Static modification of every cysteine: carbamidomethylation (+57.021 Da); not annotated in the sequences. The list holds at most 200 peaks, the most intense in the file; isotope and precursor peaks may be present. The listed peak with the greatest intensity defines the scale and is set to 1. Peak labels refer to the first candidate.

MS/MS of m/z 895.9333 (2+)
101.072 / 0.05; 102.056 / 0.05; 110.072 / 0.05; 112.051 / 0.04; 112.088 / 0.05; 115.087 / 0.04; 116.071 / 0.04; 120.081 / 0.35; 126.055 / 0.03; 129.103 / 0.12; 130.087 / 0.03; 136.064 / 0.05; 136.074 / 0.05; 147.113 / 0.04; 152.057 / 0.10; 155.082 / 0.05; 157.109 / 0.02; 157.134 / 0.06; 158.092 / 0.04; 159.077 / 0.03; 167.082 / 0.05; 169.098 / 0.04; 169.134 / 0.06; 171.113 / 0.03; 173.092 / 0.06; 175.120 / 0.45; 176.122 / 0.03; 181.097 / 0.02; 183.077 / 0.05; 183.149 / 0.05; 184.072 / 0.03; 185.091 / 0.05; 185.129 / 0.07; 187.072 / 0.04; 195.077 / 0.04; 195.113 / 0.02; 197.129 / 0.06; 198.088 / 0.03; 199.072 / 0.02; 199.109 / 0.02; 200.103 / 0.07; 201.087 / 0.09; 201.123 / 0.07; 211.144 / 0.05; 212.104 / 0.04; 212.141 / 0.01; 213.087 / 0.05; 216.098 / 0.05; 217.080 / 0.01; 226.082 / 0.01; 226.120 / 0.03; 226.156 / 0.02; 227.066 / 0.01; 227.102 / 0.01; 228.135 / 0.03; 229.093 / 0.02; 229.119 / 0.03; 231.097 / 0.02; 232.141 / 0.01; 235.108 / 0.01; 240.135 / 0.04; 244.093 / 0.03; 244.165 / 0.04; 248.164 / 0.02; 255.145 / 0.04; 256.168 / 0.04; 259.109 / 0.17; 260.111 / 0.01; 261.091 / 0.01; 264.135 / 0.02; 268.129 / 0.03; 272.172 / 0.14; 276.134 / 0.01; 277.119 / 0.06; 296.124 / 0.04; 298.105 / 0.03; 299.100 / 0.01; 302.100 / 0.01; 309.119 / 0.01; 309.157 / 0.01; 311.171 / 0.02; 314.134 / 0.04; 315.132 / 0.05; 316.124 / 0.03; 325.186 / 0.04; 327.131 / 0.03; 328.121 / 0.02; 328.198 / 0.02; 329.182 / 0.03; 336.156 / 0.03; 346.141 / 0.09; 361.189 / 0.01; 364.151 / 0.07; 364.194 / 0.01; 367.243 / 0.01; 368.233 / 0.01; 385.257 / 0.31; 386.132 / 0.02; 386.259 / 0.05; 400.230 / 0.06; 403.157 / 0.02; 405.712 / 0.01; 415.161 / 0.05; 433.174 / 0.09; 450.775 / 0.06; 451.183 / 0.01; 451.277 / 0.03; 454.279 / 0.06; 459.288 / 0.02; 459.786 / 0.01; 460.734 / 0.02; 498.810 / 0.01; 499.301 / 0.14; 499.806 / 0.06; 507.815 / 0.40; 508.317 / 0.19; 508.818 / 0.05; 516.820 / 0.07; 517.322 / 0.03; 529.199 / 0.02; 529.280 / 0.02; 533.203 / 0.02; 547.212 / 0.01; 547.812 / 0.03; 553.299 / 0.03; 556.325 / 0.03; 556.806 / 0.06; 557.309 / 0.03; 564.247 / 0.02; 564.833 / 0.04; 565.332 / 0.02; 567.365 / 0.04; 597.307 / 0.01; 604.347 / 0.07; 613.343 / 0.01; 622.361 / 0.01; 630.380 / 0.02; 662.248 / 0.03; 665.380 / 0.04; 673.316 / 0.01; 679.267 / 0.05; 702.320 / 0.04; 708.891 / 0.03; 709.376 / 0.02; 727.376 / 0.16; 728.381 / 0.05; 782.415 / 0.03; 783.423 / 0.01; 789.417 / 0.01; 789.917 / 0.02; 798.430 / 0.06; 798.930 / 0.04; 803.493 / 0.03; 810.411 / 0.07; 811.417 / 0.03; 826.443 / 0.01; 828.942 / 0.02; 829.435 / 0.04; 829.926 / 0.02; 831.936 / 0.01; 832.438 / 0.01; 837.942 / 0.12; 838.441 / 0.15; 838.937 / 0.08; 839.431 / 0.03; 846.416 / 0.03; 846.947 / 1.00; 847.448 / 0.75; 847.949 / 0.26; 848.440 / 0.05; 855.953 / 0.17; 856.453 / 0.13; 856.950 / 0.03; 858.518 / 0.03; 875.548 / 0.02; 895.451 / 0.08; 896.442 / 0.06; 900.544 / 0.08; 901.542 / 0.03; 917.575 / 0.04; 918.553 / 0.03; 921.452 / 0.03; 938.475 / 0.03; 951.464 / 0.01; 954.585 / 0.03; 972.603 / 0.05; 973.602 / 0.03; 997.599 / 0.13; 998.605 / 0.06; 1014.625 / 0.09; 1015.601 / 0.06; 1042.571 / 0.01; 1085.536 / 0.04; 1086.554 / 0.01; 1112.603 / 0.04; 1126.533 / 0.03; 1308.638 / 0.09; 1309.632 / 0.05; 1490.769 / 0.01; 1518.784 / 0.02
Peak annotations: 846.947 -> prec-H3PO4++ | 847.448 -> prec-H3PO4++ M+1 | 175.120 -> y1+ | 507.815 -> y9-H3PO4++ | 120.081 -> imm(F) | 385.257 -> y3+ | 847.949 -> prec-H3PO4++ M+2 | 508.317 -> y9-H3PO4++ M+1 | 259.109 -> b2-H2O+ | 346.141 -> b3-H2O+ | 1014.625 -> y9-H3PO4+ | 1308.638 -> b12-H3PO4+ | 433.174 -> b4-H2O+ | 364.151 -> b3+ | 454.279 -> y4-H3PO4+ | 556.806 -> y9++ | 277.119 -> b2+ | 183.149 -> internal-PL-CO | 102.056 -> a1+ | 679.267 -> b6+ | 1309.632 -> b12-H3PO4+ M+1 | 386.259 -> y3+ M+1 | 211.144 -> internal-PL | 112.088 -> imm(R-NH3) | 508.818 -> y9-H3PO4++ M+2 | 567.365 -> y5-H3PO4+ | 212.104 -> internal-NP | 158.092 -> y1-NH3+ | 917.575 -> y8-H3PO4+ | 665.380 -> y12-H3PO4++ | 1112.603 -> y9+ | 564.833 -> y10-H3PO4++ | 662.248 -> b6-NH3+ | 557.309 -> y9++ M+1 | 336.156 -> a3+ | 708.891 -> y13-H3PO4++ | 176.122 -> y1+ M+1 | 316.124 -> internal-SNN | 1126.533 -> b10+ | 195.113 -> internal-PP | 157.109 -> y1-H2O+ | 565.332 -> y10-H3PO4++ M+1 | 1518.784 -> b14-H3PO4+ | 459.288 -> y8-H3PO4++ | 229.093 -> internal-NN | 403.157 -> internal-SSNN | 547.212 -> b5-H2O+ | 459.786 -> y8-H3PO4++ M+1 | 451.183 -> b4+ | 368.233 -> y3-NH3+ | 235.108 -> internal-FS | 260.111 -> b2-H2O+ M+1 | 309.157 -> internal-NPP
Peptide call: (ac)-SFSSNNPPPRLS(ph)PLR, probable / (ac)-SFSSNNPPPRLS(ph)LPR, outside chance
Mods: acetylation on the N-terminus and phosphorylation on S12
Formula: C75H120N23O26P
Mass error: +0.4 ppm
Cleavages seen: 7 of 14
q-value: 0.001
Protein's organism: Neurospora crassa
Order not fixed by the main ion series: S1-F2, P7-R10, L11-S12, P13-L14

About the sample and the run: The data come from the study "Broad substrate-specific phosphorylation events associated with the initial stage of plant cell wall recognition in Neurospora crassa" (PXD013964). The sample under study is from Neurospora crassa. Recorded for this sample: strain: FGSC 2489; genotype: wild type; medium: Vogel's salts, pre-grown on 2% sucrose; treatment: cellobiose; dose: 0.5%; time: 2 minute; extract: IMAC phosphopeptide enrichment. Peptides were generated by digestion with trypsin. Mass spectrometer: Q Exactive.